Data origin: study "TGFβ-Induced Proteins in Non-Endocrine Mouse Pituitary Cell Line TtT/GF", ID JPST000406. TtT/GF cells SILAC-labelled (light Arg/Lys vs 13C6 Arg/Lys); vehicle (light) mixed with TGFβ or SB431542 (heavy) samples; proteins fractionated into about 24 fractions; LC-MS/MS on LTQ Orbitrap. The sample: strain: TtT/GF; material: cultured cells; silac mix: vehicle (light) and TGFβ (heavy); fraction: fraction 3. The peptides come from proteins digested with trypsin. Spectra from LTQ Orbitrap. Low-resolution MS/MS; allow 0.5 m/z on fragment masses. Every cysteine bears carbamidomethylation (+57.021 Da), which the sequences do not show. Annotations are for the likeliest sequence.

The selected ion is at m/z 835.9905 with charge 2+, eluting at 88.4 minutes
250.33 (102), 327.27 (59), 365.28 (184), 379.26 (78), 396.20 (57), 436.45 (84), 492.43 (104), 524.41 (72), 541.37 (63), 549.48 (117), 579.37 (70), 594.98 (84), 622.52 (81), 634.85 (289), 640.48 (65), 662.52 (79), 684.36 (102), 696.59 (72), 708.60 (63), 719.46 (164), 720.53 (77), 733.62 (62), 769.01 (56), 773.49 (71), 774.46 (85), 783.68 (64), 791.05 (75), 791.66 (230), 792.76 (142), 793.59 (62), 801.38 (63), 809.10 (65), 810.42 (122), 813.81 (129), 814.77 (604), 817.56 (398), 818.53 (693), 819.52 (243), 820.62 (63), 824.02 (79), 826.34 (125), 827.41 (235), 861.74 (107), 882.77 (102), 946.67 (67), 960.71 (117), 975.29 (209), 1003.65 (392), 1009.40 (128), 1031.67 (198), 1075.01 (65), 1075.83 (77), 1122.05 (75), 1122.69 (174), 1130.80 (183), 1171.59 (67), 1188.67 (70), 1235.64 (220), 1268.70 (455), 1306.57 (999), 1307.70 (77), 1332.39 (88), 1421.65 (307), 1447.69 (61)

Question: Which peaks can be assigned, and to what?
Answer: y2 (250.33), y3 (365.28), y4 (436.45), b5-NH3 (524.41), b5 (541.37), y5 (549.48), b6-H2O or y12²⁺ (622.52), b6 (640.48), y6 (662.52), y7 (733.62), b8 (810.42), y8 (861.74), y9 (960.71), b10 (1009.40), y10 (1031.67), b11 (1122.69), y11 (1130.80), b12 (1235.64), b13 (1306.57), b13+i (1307.70), b14 (1421.65)

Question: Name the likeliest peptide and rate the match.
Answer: INEAIVAVQAIIADPK(+6.02) - 0.99